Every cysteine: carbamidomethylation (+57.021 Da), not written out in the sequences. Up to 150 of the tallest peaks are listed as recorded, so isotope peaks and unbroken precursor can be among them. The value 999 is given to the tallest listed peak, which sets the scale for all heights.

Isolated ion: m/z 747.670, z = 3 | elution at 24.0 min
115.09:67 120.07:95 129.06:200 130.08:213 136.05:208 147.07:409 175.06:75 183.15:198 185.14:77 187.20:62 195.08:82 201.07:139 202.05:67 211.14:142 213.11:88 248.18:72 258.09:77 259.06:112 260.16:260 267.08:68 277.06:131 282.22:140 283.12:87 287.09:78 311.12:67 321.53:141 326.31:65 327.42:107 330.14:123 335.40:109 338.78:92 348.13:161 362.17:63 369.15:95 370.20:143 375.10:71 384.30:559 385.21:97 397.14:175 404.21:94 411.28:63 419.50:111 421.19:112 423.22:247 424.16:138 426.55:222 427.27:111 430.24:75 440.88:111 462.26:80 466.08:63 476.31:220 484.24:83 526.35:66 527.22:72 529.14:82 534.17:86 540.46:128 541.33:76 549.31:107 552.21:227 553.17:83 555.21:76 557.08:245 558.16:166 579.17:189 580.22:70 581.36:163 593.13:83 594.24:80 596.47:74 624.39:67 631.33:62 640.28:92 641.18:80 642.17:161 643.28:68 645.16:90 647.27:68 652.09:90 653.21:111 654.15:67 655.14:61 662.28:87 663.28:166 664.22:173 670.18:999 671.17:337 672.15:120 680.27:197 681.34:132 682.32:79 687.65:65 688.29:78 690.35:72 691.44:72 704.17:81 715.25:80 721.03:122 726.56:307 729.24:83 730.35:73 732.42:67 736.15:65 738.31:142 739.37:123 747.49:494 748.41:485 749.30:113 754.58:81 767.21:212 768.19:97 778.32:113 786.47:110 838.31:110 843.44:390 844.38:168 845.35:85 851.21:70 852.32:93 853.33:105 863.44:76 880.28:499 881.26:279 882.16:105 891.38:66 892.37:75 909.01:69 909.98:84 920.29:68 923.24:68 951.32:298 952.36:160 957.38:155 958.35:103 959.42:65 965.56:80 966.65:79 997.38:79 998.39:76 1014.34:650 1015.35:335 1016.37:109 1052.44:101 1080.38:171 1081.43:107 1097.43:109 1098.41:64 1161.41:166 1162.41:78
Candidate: DSGHCLPIAEM(ox)GNYQEYLK
How sure: 99%
Modifications: oxidation on M11 | Calculated mass: 2239.9878 Da | Explained intensity: 44% | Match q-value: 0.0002 | Source protein: Integrator complex subunit 6 (IntS6, Q9W485) | Measured neutral mass: 2239.988 Da
Interpreted peaks: 147.07 (y1), 260.16 (y2), 423.22 (y3), 552.21 (y4), 680.27 (y5), 843.44 (y6), 957.38 (y7), 1014.34 (y8), 1161.41 (y9), 581.36 (y9^2), 786.47 (y13^2), 397.14 (b4), 557.08 (b5), 670.18 (b6), 767.21 (b7), 384.30 (b7^2), 880.28 (b8), 951.32 (b9), 476.31 (b9^2), 1080.38 (b10), 909.98 (b16^2), 129.06 (y1-H2O), 534.17 (y4-H2O), 662.28 (y5-H2O), 663.28 (y5-NH3), 997.38 (y8-NH3), 175.06 (a2), 529.14 (a5), 852.32 (a8), 136.05 (immonium Y), 553.17 (y4 iso1), 671.17 (b6 iso1), 768.19 (b7 iso1), 844.38 (y6 iso1), 881.26 (b8 iso1), 952.36 (b9 iso1), 958.35 (y7 iso1), 1015.35 (y8 iso1), 1081.43 (b10 iso1), 1162.41 (y9 iso1)

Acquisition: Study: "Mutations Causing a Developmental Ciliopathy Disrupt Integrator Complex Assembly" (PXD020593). Organisms in this study: Drosophila melanogaster and Homo sapiens. The digest was prepared with trypsin. Which instrument? Orbitrap Fusion. Low-resolution MS/MS; allow 0.5 m/z on fragment masses.